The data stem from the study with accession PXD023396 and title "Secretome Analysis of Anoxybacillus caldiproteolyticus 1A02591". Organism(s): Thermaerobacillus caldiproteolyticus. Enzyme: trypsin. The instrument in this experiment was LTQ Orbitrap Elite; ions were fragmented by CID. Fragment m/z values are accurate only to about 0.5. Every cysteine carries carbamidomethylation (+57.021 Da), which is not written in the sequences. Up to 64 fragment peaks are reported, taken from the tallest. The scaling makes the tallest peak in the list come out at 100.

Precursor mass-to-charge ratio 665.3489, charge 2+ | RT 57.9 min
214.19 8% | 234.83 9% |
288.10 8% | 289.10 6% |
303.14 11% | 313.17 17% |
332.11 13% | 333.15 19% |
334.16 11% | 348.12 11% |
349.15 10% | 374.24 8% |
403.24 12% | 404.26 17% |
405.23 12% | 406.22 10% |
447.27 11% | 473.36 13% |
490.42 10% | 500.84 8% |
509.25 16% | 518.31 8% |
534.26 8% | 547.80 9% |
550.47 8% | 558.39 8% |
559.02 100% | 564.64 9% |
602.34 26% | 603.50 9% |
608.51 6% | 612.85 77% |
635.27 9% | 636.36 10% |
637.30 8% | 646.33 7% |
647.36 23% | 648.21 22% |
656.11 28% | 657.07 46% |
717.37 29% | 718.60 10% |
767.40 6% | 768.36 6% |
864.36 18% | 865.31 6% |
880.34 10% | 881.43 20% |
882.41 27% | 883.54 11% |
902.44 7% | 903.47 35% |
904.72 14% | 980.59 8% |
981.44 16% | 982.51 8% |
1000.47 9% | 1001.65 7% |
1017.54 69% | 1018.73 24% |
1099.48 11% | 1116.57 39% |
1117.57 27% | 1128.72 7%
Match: NVVNWDEVAKR
Confidence: high, 99%
Alternatives: none found
Molecular formula: C58H92N18O18
Intensity explained: 42%
Cleavages seen: 9 of 10
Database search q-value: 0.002
From protein: Superoxide dismutase (HNR31_000242, A0A7W0BXE2)
Location: 187-197
Peak annotations:
303.14  y2
374.24  y3
473.36  y4
602.34  y5
717.37  y6
903.47  y7
1017.54  y8
509.25  y8 2+
1116.57  y9
559.02  y9 2+
608.51  y10 2+
214.19  b2
313.17  b3
1000.47  y8-NH3
603.50  y5 iso1
1001.65  y8-NH3 iso1
1018.73  y8 iso1
1117.57  y9 iso1